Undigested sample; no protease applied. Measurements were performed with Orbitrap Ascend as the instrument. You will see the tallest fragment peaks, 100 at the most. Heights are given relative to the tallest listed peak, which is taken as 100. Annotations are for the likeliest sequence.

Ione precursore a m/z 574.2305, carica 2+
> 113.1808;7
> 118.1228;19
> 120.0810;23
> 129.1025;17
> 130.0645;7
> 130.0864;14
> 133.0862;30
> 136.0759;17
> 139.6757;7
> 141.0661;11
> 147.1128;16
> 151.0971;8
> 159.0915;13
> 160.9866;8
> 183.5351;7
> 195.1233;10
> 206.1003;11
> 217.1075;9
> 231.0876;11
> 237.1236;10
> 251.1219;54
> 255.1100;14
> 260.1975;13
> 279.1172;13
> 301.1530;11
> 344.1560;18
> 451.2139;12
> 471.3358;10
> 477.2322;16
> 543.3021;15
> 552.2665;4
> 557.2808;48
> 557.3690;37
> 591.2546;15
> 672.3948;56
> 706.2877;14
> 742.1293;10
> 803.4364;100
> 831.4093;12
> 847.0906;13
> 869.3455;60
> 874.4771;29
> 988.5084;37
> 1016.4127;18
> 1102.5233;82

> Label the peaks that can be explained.
y5+ 591.25, y6+ +D 706.29, y7+ +Y 869.35, y8+ +F 1016.41, b2+ +MF 279.12, a2+ 251.12, imm(F) 120.08, imm(Y) 136.08

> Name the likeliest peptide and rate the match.
#1 MFYDGNHTY (prob. 0.99)
Looks chimeric with: GTNAMDSPLLK, 2+, precursor 573.80. Ions: y1+ 147.11, y2+ 260.20, b4+ 344.16, y5+ 557.37, y6+ 672.39, y7+ 803.44, y8+ 874.48